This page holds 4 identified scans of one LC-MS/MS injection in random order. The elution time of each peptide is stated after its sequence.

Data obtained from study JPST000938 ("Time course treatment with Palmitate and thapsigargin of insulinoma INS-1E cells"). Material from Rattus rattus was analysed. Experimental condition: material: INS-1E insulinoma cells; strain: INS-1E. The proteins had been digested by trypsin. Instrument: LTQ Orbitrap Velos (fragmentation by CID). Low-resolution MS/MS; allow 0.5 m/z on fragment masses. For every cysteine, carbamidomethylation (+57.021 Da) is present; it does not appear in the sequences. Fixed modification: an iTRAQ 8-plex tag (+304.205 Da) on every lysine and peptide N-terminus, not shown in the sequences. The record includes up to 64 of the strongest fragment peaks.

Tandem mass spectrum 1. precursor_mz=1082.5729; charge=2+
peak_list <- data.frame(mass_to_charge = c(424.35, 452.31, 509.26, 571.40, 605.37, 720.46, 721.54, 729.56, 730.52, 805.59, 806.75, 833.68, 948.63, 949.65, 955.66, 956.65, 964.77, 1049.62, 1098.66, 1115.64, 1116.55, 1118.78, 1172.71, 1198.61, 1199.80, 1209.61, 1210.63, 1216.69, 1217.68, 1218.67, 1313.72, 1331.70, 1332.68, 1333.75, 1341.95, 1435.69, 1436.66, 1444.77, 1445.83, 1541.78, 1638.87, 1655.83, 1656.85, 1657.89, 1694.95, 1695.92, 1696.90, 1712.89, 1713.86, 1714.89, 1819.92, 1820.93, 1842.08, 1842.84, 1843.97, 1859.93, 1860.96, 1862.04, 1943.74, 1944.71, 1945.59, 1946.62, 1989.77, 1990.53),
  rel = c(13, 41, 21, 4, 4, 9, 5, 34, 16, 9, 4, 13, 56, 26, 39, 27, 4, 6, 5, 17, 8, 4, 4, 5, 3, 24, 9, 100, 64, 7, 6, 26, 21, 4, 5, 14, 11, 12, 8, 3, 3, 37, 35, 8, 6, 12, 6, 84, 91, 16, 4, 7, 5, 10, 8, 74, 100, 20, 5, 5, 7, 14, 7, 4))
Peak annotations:
- y5, 571.40
- y7 +GT, 729.56
- y9 +PE, 955.66
- y10 +C, 1115.64
- y11 +T, 1216.69
- y12 +D, 1331.70
- y13 +L, 1444.77
- y15 +PN, 1655.83
- y16 +G, 1712.89
- b1 +F, 452.31
- b2 +G, 509.26
- b4 +PN, 720.46
- b5 +L, 833.68
- b6 +D, 948.63
- b7 +T, 1049.62
- b8 +C, 1209.61
- b10 +PE, 1435.69
- b14, 1819.92
- y10-NH3, 1098.66
- y11-H2O, 1198.61
- y12-H2O, 1313.72
- y14-NH3, 1541.78
- y15-NH3, 1638.87
- y16-H2O, 1694.95
- y16-NH3, 1695.92
- b15-NH3, 1859.93
- a1, 424.35
- a5, 805.59
- b4 M+1, 721.54
- y7 M+1, 730.52
- b6 M+1, 949.65
- y9 M+1, 956.65
- y10 M+1, 1116.55
- y11-H2O M+1, 1199.80
- b8 M+1, 1210.63
- y11 M+1, 1217.68
- y12 M+1, 1332.68
- b10 M+1, 1436.66
- y13 M+1, 1445.83
- y15 M+1, 1656.85
- y16-NH3 M+1, 1696.90
- y16 M+1, 1713.86
- b15-NH3 M+1, 1860.96
First choice: FGPNLDTCPEGTILGLR (99%)
Retention time: 76.0 min

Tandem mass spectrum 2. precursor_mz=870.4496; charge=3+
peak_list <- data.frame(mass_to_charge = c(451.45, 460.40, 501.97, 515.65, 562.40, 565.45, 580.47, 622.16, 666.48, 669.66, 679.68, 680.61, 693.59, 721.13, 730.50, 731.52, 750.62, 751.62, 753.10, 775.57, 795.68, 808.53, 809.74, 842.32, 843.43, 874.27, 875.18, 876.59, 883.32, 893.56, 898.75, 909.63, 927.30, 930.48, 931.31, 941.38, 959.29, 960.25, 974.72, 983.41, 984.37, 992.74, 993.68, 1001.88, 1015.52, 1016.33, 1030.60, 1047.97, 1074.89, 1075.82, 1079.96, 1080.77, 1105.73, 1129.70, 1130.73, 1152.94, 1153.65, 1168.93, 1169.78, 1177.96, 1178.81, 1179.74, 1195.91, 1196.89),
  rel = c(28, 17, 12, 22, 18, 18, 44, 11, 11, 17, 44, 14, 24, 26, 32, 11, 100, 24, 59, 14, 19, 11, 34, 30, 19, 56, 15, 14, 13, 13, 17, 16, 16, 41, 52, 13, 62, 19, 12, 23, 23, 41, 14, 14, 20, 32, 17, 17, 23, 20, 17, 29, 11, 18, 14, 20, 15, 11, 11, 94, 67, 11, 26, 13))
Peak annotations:
- y1 +K, 451.45
- y2 +E, 580.47
- y3 +I, 693.59
- y4 +G, 750.62
- y6 +EL, 992.74
- y7 +I, 1105.73
- b3 +M[Oxidation]YD, 730.50
- b4 +Y, 893.56
- b5 +H, 1030.60
- b6 +V, 1129.70
- b6++, 565.45
- b8++ +LD, 679.68
- b9++ +M[Oxidation], 753.10
- b10++ +I, 809.74
- b11++ +E, 874.27
- b12++ +L, 930.48
- b13++ +G, 959.29
- y6-H2O, 974.72
- y15++ or b15++, 1079.96
- b3 M+1, 731.52
- y4 M+1, 751.62
- y6 M+1, 993.68
- b6 M+1, 1130.73
First choice: M[Oxidation]YDYHVLDM[Oxidation]IELGIEK (99%)
Retention time: 73.8 min

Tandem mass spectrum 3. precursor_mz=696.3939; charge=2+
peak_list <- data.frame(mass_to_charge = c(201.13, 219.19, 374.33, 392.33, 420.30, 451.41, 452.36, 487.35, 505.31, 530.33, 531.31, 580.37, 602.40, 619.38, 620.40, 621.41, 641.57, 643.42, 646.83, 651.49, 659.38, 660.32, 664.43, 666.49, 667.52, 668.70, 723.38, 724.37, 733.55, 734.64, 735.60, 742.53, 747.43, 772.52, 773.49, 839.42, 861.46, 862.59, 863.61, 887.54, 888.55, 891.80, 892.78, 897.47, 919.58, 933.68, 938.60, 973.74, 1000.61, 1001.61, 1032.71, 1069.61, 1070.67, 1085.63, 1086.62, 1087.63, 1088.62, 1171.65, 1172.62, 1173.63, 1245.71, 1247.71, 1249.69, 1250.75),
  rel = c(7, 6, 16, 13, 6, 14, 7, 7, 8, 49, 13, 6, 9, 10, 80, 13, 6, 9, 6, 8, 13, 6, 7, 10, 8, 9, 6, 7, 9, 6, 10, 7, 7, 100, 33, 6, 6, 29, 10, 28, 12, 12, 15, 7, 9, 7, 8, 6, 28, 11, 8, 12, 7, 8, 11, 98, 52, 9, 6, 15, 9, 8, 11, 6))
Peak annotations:
- y5, 530.33
- y6 +E, 659.38
- y7 +L, 772.52
- y8 +D, 887.54
- y9 +L, 1000.61
- b1 +S, 392.33
- b2 +L, 505.31
- b3 +D, 620.40
- b4 +L, 733.55
- b5 +E, 862.59
- b6 +G, 919.58
- b7 +L, 1032.71
- b2-H2O, 487.35
- b3-H2O, 602.40
- y5 M+1, 531.31
- b3 M+1, 621.41
- y6 M+1, 660.32
- y7 M+1, 773.49
- b5 M+1, 863.61
- y8 M+1, 888.55
- y9 M+1, 1001.61
First choice: SLDLEGLQGR (99%)
Retention time: 57.1 min

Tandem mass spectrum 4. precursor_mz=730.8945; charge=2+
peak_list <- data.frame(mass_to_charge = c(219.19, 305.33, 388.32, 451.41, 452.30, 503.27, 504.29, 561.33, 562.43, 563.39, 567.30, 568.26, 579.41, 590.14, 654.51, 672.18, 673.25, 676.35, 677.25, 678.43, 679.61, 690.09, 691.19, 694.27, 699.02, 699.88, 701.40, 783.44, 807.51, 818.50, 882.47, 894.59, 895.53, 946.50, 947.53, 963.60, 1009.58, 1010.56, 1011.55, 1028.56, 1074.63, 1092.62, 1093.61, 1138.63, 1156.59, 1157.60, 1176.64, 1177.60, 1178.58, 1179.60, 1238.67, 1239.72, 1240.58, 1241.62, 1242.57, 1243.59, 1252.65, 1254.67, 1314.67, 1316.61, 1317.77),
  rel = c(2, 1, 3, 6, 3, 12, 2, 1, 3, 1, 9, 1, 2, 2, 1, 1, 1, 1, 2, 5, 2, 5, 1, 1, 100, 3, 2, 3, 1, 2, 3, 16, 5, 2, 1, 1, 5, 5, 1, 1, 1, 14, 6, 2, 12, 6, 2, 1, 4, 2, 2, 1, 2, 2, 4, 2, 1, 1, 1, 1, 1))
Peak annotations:
- y1 +K, 451.41
- y2 +Q, 579.41
- y3 +V, 678.43
- y5 +SE, 894.59
- y6 +D, 1009.58
- b1 +M[Oxidation], 452.30
- b2 +D, 567.30
- b4 +SE, 783.44
- b5 +V, 882.47
- b6 +Q, 1010.56
- y2-NH3, 562.43
- y2-NH3 M+1, 563.39
- b2 M+1, 568.26
- y3 M+1, 679.61
- y5 M+1, 895.53
- b6 M+1, 1011.55
First choice: M[Oxidation]DSEVQK (99%)
Retention time: 11.8 min